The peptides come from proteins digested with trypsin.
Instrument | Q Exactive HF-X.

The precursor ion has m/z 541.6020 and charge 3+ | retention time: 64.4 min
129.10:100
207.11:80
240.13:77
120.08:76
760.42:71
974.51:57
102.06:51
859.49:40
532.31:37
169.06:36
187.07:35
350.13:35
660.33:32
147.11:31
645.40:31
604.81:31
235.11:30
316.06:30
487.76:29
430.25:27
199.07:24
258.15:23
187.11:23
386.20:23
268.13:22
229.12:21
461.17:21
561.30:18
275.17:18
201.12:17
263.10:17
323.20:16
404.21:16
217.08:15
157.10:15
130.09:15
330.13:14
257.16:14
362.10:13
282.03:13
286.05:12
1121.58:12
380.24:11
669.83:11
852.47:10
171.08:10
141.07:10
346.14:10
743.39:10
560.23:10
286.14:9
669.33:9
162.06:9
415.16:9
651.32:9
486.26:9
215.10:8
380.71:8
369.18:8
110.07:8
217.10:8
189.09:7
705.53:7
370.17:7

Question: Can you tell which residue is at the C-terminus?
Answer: Lysine (K)

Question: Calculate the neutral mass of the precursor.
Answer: The m/z less the proton mass (1.00728), all multiplied by 3, is 1621.784 Da.

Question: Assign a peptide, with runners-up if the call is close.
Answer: EGVESFDVDIKEQK, 99%

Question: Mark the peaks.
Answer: 147.11 -> y1+ +K | 275.17 -> y2+ +Q | 404.21 -> y3+ +E | 532.31 -> y4+ +K | 645.40 -> y5+ +I | 323.20 -> y5++ | 760.42 -> y6+ +D | 380.71 -> y6++ | 859.49 -> y7+ +V | 430.25 -> y7++ | 974.51 -> y8+ +D | 487.76 -> y8++ | 1121.58 -> y9+ +F | 561.30 -> y9++ | 604.81 -> y10++ +S | 669.33 -> y11++ +E | 187.07 -> b2+ +EG | 286.14 -> b3+ +V | 129.10 -> y1-H2O+ | 130.09 -> y1-NH3+ | 257.16 -> y2-H2O+ | 386.20 -> y3-H2O+ | 743.39 -> y6-NH3+ | 660.33 -> y11-H2O++ | 169.06 -> b2-H2O+ | 268.13 -> b3-H2O+ | 102.06 -> a1+ | 258.15 -> a3+ | 157.10 -> int(GV) | 187.11 -> int(DV-CO) | 189.09 -> int(ES-CO) | 199.07 -> int(ES-H2O) | 201.12 -> int(VE-CO) | 207.11 -> int(SF-CO) | 215.10 -> int(DV) | 217.08 -> int(ES) | 217.10 -> int(SF-H2O) | 229.12 -> int(VE) | 235.11 -> int(SF) | 263.10 -> int(FD) | 330.13 -> int(DVD) | 350.13 -> int(SFD) | 486.26 -> int(DIKE) | 120.08 -> imm. F | 669.83 -> y11++ isotope